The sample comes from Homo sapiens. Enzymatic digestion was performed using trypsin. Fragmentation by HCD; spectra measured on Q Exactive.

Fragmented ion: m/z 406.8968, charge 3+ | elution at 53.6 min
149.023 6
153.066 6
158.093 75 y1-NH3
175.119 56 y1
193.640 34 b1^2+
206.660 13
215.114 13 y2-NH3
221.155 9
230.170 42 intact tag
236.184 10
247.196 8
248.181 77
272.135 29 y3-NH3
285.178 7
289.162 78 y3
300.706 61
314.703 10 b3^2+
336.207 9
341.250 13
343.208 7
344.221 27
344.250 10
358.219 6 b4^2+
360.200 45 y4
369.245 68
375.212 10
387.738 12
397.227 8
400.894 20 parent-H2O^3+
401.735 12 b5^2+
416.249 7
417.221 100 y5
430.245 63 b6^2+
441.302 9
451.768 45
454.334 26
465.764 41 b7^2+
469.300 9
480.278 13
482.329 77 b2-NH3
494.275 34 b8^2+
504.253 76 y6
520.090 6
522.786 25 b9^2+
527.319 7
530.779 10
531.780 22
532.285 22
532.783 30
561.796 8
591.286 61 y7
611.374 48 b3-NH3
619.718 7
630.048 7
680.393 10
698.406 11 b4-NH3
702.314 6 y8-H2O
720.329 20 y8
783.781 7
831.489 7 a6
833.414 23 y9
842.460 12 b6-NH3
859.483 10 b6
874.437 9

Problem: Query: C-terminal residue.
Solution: Arginine [R].

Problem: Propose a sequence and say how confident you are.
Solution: [+229.1629]-RLESSGAGGR, probability 99%

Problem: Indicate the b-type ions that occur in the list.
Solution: b1, b3, b4, b5, b6, b7, b8 and b9.

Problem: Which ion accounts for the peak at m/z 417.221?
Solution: Assignment for m/z 417.221: y5, i.e. the last 5 residues (GAGGR), charge 1+.

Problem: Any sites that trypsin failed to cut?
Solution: Yes, 1; the enzyme did not cut after R1.